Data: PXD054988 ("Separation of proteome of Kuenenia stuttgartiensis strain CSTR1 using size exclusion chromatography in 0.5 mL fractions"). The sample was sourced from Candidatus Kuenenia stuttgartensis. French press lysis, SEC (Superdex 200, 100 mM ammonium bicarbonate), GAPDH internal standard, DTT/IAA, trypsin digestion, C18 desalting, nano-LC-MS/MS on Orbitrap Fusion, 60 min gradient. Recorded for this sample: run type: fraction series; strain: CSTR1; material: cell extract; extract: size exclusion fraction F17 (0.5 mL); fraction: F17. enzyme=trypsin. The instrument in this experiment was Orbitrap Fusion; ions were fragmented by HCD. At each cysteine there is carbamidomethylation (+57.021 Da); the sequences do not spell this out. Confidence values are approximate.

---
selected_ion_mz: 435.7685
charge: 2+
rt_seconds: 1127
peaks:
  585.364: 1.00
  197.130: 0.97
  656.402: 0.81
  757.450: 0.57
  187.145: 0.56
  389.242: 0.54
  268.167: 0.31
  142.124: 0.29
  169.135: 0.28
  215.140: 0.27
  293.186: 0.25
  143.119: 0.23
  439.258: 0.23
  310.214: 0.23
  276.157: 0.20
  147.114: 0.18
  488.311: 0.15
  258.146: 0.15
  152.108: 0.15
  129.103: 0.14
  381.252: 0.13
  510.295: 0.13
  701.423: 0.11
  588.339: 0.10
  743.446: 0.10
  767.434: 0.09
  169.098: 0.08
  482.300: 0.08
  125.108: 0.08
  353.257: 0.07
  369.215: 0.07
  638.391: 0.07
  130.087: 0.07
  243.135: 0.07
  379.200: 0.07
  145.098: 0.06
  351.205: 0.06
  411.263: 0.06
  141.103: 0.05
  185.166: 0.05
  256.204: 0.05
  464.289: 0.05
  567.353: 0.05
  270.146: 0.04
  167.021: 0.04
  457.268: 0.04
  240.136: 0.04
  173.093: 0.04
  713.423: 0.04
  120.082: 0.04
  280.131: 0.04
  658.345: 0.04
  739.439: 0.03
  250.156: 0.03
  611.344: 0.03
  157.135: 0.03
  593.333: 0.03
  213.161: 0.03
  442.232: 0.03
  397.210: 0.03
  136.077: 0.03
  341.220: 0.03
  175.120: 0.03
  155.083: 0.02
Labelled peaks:
* 147.114 = y1
* 276.157 = y2
* 389.242 = y3
* 488.311 = y4
* 585.364 = y5
* 293.186 = y5^2
* 656.402 = y6
* 757.450 = y7
* 215.140 = b2
* 482.300 = b5
* 129.103 = y1-H2O
* 130.087 = y1-NH3
* 258.146 = y2-H2O
* 567.353 = y5-H2O
* 638.391 = y6-H2O
* 739.439 = y7-H2O
* 197.130 = b2-H2O
* 268.167 = b3-H2O
* 464.289 = b5-H2O
* 187.145 = a2
* 141.103 = internal AP-CO
* 145.098 = internal TA-CO
* 155.083 = internal TA-H2O
* 169.098 = internal AP
* 173.093 = internal TA
* 185.166 = internal VL-CO
* 213.161 = internal VL
* 243.135 = internal LE
* 270.146 = internal TAP
* 310.214 = internal PVL
* 369.215 = internal TAPV
* 381.252 = internal APVL
* 439.258 = internal PVLE
Leading candidate: LTAPVLEK (high, 99%)
Mods: none | Elemental formula: C40H71N9O12 | Calculated monoisotopic mass: 869.5222 Da | Matched intensity: 76% | Bonds covered: 7 of 7 | Observed mass: 869.522 Da | Order not fixed by the main ion series: none